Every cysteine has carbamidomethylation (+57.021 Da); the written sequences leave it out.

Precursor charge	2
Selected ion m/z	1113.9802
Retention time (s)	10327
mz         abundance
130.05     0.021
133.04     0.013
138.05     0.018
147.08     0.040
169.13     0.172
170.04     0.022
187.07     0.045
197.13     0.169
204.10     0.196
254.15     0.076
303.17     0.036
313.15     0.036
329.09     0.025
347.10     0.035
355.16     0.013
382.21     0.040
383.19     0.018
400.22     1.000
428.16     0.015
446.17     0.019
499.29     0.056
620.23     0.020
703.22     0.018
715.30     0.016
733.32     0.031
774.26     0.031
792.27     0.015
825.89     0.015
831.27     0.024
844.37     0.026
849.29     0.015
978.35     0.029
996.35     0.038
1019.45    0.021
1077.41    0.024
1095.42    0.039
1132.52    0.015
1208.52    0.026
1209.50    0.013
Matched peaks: 130.05 -> y1-NH3; 133.04 -> Imm-C(cam); 147.08 -> y1; 169.13 -> internal VP-CO; 187.07 -> b2; 197.13 -> internal VP; 204.10 -> y2; 254.15 -> internal PVG; 303.17 -> y3; 329.09 -> b3-H2O; 347.10 -> b3; 382.21 -> y4-H2O; 383.19 -> y4-NH3; 400.22 -> y4; 428.16 -> b4-H2O; 446.17 -> b4; 499.29 -> y5; 703.22 -> b6-H2O; 774.26 -> b7-H2O; 792.27 -> b7; 831.27 -> b8-H2O; 849.29 -> b8; 978.35 -> b9-H2O; 996.35 -> b9; 1019.45 -> y10; 1077.41 -> b10-H2O; 1095.42 -> b10; 1132.52 -> y11; 1208.52 -> b11
Proposed peptides:
- EGCVCDAGFVLSGDTCVPVGQ (firm)
Mods: only the fixed ones | Chemical formula: C91H143N25O34S3 | Calculated monoisotopic mass: 2225.9391 Da | Share of listed intensity explained: 92% | Cleavages seen: 13 of 20 | Species: Homo sapiens | Precursor neutral mass: 2225.946 Da | Stretches of unproven order: E1-G2, C5-A7, S12-C16

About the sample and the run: Organism of origin: Homo sapiens. Experimental condition: material: colorectal tissue, microdissected cells (FFPE); clinical group: adenoma. Fragmentation type: HCD.